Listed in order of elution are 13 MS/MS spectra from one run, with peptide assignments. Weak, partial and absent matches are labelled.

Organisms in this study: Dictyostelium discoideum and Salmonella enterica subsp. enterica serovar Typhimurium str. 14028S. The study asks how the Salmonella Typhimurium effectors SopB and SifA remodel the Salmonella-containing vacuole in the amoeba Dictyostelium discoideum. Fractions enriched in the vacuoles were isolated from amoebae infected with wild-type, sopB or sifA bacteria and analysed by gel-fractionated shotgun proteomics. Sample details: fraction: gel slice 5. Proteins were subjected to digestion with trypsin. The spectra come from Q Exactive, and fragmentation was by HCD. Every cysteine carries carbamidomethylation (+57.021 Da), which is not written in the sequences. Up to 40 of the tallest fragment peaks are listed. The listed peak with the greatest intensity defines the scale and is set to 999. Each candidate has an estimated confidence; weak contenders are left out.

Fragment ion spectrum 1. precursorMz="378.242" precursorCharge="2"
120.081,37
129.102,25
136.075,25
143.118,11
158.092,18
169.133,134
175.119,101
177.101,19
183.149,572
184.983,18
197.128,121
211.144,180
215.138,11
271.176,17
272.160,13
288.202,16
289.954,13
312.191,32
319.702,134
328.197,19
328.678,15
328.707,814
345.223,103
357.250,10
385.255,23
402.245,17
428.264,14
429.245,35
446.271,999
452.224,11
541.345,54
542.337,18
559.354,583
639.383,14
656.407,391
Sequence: VPITGIR - 0.98
Molecular formula: C34H62N10O9
Calculated monoisotopic mass: 754.4701 Da
Bonds covered: 6 of 6
Matched peaks: 446.271 is y(4); 328.707 is y(6)++; 559.354 is y(5); 183.149 is int(PI-CO); 656.407 is y(6); 211.144 is int(PI); 319.702 is y(6)-H2O++; 169.133 is a(2); 197.128 is b(2); 345.223 is y(3); 175.119 is y(1); 541.345 is y(5)-H2O; 429.245 is y(4)-NH3; 312.191 is int(PIT); 328.197 is y(3)-NH3; 158.092 is y(1)-NH3; 271.176 is y(2)-NH3; 288.202 is y(2); 428.264 is y(4)-H2O; 639.383 is y(6)-NH3; 272.160 is int(ITG); 215.138 is int(IT)

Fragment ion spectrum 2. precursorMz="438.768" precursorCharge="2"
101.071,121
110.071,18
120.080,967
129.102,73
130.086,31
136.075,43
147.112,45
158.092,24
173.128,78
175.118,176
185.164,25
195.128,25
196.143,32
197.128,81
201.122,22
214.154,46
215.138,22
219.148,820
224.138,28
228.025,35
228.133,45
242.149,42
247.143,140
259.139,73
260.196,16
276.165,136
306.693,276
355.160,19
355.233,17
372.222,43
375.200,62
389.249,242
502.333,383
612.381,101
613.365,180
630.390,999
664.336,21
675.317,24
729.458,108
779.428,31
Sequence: FVQIITR - 0.98
Molecular formula: C41H69N11O10
Calculated monoisotopic mass: 875.5229 Da
Bonds covered: 6 of 6
Matched peaks: 630.390 is y(5); 120.080 is imm F; 219.148 is a(2); 502.333 is y(4); 306.693 is y(5)-H2O++; 389.249 is y(3); 613.365 is y(5)-NH3; 175.118 is y(1); 247.143 is b(2); 276.165 is y(2); 101.071 is imm Q; 729.458 is y(6); 612.381 is y(5)-H2O; 197.128 is int(IT-H2O); 259.139 is y(2)-NH3; 375.200 is b(3); 214.154 is int(QI-CO); 228.133 is int(VQ); 372.222 is y(3)-NH3; 242.149 is int(QI); 158.092 is y(1)-NH3; 215.138 is int(IT); 355.233 is int(QII)

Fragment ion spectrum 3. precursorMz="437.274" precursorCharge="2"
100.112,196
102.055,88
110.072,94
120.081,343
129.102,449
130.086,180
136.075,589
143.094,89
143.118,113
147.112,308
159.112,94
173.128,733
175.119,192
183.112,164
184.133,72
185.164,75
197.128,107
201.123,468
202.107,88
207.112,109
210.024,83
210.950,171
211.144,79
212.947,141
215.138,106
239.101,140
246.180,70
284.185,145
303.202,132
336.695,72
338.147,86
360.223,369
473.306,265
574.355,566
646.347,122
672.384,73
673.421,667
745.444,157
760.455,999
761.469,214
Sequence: ISVTIGGVK - 0.99
Molecular formula: C39H72N10O12
Calculated monoisotopic mass: 872.5331 Da
Bonds covered: 8 of 8
Matched peaks: 760.455 is y(8); 173.128 is a(2); 673.421 is y(7); 574.355 is y(6); 201.123 is b(2); 129.102 is y(1)-H2O; 360.223 is y(4); 147.112 is y(1); 473.306 is y(5); 130.086 is y(1)-NH3; 183.112 is b(2)-H2O; 303.202 is y(3); 197.128 is int(TI-H2O); 215.138 is int(TI); 246.180 is y(2)

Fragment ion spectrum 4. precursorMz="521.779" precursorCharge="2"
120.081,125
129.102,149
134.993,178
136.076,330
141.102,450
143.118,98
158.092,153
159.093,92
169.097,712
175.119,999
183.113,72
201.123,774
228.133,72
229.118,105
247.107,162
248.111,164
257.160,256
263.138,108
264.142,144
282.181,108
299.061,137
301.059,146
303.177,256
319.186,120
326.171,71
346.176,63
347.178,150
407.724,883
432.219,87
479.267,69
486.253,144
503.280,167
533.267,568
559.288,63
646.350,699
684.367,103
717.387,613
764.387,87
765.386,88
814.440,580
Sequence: DLPAITEQR - 0.98
Molecular formula: C44H75N13O16
Calculated monoisotopic mass: 1041.5455 Da
Bonds covered: 7 of 8
Matched peaks: 175.119 is y(1); 407.724 is y(7)++; 201.123 is a(2); 169.097 is int(PA); 646.350 is y(5); 717.387 is y(6); 814.440 is y(7); 533.267 is y(4); 141.102 is int(PA-CO); 303.177 is y(2); 158.092 is y(1)-NH3; 282.181 is int(LPA); 229.118 is b(2); 432.219 is y(3); 326.171 is b(3)

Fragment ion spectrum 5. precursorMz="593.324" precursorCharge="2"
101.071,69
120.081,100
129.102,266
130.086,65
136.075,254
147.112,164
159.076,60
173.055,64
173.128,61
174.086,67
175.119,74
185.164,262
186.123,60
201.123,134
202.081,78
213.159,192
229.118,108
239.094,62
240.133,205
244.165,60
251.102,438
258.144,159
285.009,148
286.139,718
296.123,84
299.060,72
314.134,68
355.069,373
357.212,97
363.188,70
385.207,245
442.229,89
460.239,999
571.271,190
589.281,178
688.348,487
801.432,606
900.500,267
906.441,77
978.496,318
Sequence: GDIVIVEPSEK - 0.99
Molecular formula: C52H88N12O19
Calculated monoisotopic mass: 1184.6289 Da
Bonds covered: 8 of 10
Matched peaks: 460.239 is y(4); 286.139 is b(3); 801.432 is y(7); 688.348 is y(6); 900.500 is y(8); 129.102 is y(1)-H2O; 185.164 is int(IV-CO); 385.207 is b(4); 213.159 is int(IV); 571.271 is y(5)-H2O; 589.281 is y(5); 147.112 is y(1); 258.144 is a(3); 201.123 is int(DI-CO); 229.118 is int(DI); 357.212 is a(4); 442.229 is y(4)-H2O; 296.123 is int(EPS-H2O); 363.188 is y(3); 314.134 is int(EPS); 130.086 is y(1)-NH3; 173.055 is b(2)

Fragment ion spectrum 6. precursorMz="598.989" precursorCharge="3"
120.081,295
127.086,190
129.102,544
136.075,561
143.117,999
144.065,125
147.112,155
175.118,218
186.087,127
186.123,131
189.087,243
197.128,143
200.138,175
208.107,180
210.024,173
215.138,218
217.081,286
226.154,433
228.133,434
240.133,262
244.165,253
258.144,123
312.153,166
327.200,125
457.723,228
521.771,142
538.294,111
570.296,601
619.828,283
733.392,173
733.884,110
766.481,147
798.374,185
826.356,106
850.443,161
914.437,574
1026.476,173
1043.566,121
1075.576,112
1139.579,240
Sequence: DTLNLVPKPNTPM(+15.99)NPK - 0.90
Molecular formula: C78H131N21O25S
Calculated monoisotopic mass: 1793.9346 Da
Bonds covered: 8 of 15
Matched peaks: 570.296 is y(10)++; 914.437 is y(8); 129.102 is y(1)-H2O; 226.154 is y(2)-H2O; 217.081 is b(2); 619.828 is y(11)++; 244.165 is y(2); 189.087 is a(2); 1139.579 is y(10); 457.723 is y(8)++; 733.392 is y(13)++; 312.153 is b(3)-H2O; 850.443 is y(8)-CH4SO; 147.112 is y(1); 521.771 is y(9)++; 327.200 is int(NLV); 1075.576 is b(10)-NH3; 538.294 is b(10)-NH3++

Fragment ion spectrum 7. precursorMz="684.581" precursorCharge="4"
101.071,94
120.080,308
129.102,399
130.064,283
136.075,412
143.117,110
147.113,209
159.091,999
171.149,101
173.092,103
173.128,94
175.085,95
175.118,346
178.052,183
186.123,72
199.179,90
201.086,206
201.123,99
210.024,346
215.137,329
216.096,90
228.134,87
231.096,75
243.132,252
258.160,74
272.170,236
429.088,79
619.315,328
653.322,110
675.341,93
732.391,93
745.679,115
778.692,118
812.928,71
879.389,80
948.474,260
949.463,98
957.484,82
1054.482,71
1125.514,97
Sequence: unknown

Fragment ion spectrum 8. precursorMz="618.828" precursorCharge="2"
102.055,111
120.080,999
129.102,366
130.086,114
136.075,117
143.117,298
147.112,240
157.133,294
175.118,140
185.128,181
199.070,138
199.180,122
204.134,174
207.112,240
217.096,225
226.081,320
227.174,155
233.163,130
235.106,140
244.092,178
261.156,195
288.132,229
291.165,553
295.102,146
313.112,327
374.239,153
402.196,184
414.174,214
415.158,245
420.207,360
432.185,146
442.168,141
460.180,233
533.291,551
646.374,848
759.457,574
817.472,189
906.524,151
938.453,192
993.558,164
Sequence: ENSFILLESGK - 0.99
Molecular formula: C55H89N13O19
Calculated monoisotopic mass: 1235.6398 Da
Bonds covered: 9 of 10
Matched peaks: 120.080 is imm F; 646.374 is y(6); 759.457 is y(7); 291.165 is y(3); 533.291 is y(5); 129.102 is y(1)-H2O; 420.207 is y(4); 313.112 is b(3)-H2O; 226.081 is b(2)-H2O; 207.112 is int(SF-CO); 147.112 is y(1); 460.180 is b(4)-H2O; 217.096 is int(SF-H2O); 402.196 is y(4)-H2O; 244.092 is b(2); 204.134 is y(2); 993.558 is y(9); 227.174 is int(IL); 374.239 is int(FIL); 906.524 is y(8); 235.106 is int(SF); 199.180 is int(IL-CO); 130.086 is y(1)-NH3; 102.055 is a(1)

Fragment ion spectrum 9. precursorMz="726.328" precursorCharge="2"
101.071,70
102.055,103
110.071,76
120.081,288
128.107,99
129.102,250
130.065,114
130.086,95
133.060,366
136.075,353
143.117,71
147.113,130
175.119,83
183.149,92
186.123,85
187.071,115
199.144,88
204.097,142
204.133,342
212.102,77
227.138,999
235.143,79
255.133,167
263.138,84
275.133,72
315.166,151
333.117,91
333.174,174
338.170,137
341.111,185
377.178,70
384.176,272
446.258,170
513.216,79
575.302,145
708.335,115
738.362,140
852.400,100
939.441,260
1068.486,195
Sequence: unassigned

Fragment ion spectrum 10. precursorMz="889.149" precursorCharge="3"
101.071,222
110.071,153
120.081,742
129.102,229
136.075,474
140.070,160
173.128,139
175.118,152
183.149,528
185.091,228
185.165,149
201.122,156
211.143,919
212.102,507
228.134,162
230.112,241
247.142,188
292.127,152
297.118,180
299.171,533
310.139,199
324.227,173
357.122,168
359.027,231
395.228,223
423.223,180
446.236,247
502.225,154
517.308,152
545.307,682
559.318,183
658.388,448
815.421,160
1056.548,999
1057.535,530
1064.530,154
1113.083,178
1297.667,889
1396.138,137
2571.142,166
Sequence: no reliable match

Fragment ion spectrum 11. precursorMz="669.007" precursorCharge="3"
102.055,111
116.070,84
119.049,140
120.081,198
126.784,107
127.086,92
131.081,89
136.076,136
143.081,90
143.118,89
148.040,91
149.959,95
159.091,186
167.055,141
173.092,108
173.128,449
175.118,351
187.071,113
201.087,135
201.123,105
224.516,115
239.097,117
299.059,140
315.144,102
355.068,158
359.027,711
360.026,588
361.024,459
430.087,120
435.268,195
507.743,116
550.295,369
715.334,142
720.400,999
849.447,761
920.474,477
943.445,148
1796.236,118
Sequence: TVWQAEIDAAAEGIDFLR - 0.99
Molecular formula: C90H137N23O29
Calculated monoisotopic mass: 2003.9953 Da
Bonds covered: 9 of 17
Matched peaks: 720.400 is y(6); 849.447 is y(7); 920.474 is y(8); 173.128 is a(2); 550.295 is y(4); 175.118 is y(1); 120.081 is imm F; 435.268 is y(3); 159.091 is imm W; 943.445 is b(8); 715.334 is b(6); 201.087 is int(AE); 187.071 is int(DA); 102.055 is imm E; 173.092 is int(AE-CO); 201.123 is b(2); 315.144 is int(WQ); 143.081 is int(AA)

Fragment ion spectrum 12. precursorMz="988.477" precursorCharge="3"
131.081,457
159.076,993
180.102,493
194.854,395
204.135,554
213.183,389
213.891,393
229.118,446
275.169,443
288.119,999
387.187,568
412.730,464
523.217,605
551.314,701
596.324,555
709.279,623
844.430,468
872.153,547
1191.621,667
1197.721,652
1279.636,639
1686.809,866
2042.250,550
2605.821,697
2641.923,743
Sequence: unknown

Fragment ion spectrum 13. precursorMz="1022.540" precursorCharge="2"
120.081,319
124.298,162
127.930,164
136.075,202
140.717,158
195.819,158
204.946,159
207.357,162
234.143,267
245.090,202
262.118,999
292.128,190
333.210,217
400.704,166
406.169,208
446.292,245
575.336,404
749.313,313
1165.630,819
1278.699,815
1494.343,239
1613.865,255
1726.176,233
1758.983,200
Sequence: FNYQNVIYNSLIEIVSK - 0.90
Molecular formula: C95H146N22O28
Calculated monoisotopic mass: 2043.0677 Da
Bonds covered: 7 of 16
Matched peaks: 262.118 is b(2); 1165.630 is y(10); 1278.699 is y(11); 575.336 is y(5); 120.081 is imm F; 749.313 is b(6)-NH3; 234.143 is y(2); 446.292 is y(4); 333.210 is y(3); 406.169 is int(NYQ); 245.090 is b(2)-NH3; 136.075 is imm Y; 292.128 is int(YQ)